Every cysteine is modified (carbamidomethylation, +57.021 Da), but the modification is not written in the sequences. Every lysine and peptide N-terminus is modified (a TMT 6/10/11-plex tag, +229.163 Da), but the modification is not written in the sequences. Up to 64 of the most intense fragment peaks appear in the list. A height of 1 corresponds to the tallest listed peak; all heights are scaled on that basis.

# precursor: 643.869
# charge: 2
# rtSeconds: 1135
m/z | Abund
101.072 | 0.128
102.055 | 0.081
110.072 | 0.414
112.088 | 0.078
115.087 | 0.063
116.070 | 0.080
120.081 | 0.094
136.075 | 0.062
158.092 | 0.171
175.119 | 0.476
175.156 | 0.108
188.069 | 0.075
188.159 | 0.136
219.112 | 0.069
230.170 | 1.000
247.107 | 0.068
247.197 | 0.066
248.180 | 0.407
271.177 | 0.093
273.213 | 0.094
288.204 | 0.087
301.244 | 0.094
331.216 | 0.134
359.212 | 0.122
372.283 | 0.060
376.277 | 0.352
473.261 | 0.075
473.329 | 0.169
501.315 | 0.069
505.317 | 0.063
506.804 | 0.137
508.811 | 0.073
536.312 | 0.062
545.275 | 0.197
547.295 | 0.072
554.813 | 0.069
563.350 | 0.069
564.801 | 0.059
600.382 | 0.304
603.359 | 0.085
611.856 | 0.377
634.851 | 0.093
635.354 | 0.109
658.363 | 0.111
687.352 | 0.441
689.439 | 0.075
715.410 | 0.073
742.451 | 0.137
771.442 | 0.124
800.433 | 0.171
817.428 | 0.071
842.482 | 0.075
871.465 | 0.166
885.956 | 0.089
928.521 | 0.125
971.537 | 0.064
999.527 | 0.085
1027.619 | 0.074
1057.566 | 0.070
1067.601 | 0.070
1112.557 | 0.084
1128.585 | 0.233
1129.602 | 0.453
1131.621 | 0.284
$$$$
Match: ENVN[+0.9840]LAQIR, 0.99
Modifications: deamidation on N4
Formula: C52[13C]4H96N15[15N]O18
Theoretical neutral mass: 1285.7193 Da
Bonds covered: 8 of 8
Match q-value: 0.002
Source protein: Coatomer subunit delta (ARCN1, Q5ZL57)
Protein's organism: Gallus gallus
Fragment annotation:
immonium Q: 101.072
immonium E: 102.055
immonium R-NH3: 112.088
y1-NH3: 158.092
y1: 175.119
intact tag: 230.170
y2-NH3: 271.177
y2: 288.204
a1: 331.216
b1: 359.212
b2: 473.261
y5: 600.382
precursor-NH3++: 635.354
b4: 687.352
y6: 715.410
b5: 800.433
b6: 871.465
y8: 928.521
a7: 971.537
b7: 999.527

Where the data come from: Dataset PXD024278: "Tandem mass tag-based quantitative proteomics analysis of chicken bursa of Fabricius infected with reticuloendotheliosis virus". The sample was prepared from Gallus gallus. Sample conditions: strain: specific-pathogen-free chicken; material: bursa of Fabricius; fraction: 5. Peptides were generated by digestion with trypsin. Mass spectrometer: Q Exactive Plus. Fragmentation method: HCD.